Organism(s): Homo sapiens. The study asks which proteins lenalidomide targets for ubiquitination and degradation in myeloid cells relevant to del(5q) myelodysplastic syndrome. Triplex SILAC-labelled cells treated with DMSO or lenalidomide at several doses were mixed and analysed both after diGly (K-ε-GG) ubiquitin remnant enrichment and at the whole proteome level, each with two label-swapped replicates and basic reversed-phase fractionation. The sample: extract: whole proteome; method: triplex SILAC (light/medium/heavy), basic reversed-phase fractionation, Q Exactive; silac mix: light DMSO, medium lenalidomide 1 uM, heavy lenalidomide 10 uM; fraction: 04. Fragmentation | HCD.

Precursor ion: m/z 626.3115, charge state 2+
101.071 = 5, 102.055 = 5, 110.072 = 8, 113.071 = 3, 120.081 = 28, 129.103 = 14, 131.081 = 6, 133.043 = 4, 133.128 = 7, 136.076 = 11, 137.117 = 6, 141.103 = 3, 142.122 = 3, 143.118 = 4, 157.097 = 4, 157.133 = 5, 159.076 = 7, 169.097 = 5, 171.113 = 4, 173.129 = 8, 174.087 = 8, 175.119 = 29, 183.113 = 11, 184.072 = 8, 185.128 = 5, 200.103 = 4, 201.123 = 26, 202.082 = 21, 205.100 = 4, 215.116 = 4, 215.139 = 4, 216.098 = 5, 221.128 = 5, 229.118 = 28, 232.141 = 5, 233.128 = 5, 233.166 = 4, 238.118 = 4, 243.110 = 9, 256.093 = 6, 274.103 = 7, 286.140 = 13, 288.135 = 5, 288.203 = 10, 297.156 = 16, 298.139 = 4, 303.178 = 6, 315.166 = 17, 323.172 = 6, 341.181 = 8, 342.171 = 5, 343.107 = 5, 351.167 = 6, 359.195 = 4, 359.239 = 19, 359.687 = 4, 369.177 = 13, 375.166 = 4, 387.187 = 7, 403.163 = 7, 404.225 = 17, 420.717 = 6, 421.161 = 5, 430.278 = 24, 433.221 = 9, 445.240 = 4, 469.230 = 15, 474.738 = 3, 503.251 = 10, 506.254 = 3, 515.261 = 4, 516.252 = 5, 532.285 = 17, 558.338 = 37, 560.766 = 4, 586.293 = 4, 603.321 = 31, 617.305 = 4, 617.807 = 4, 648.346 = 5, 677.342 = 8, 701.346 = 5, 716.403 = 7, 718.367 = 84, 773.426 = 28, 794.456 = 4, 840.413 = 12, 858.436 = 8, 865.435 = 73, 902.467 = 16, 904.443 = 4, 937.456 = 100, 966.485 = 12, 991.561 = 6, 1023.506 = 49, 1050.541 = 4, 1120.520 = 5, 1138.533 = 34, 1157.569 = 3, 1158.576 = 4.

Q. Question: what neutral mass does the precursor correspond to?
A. It comes to 1250.608 Da, via (m/z − 1.00728) × 2.

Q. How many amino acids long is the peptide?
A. Its length is 11 residues.

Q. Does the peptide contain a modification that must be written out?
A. Yes, list carbamidomethylation on C6.

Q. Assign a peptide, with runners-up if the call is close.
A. LDGTFC[Carbamidomethyl]QAALR
Assignment confidence: 0.99
Could also be: -

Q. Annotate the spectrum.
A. 101.071 is Imm-Q, 120.081 is Imm-F, 131.081 is int(GT-CO), 133.043 is Imm-C(cam), 157.133 is int(AL-CO), 159.076 is int(GT), 175.119 is y1, 185.128 is int(AL), 200.103 is int(QA), 201.123 is a2, 229.118 is b2, 256.093 is int(DGT-H2O), 274.103 is int(DGT), 286.140 is b3, 288.203 is y2, 359.195 is a4, 359.239 is y3, 359.687 is y6(2+), 369.177 is b4-H2O, 387.187 is b4, 430.278 is y4, 433.221 is y7(2+), 474.738 is y8-H2O(2+), 503.251 is y9-H2O(2+), 558.338 is y5, 560.766 is y10-H2O(2+), 617.305 is precursor-H2O(2+), 617.807 is precursor-H2O(2+) isotope, 701.346 is y6-NH3, 718.367 is y6, 865.435 is y7, 966.485 is y8, 1023.506 is y9, 1120.520 is y10-H2O, 1138.533 is y10

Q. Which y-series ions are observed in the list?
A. y1, y2, y3, y4, y5, y6, y7, y8, y9 and y10.

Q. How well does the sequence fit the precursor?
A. That is an error of +0.6 ppm, since the calculated m/z is 626.3112.

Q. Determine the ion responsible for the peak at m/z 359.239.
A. The peak at m/z 359.239 is y3: the last 3 residues (ALR), charge 1+.

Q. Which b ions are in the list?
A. b2, b3 and b4.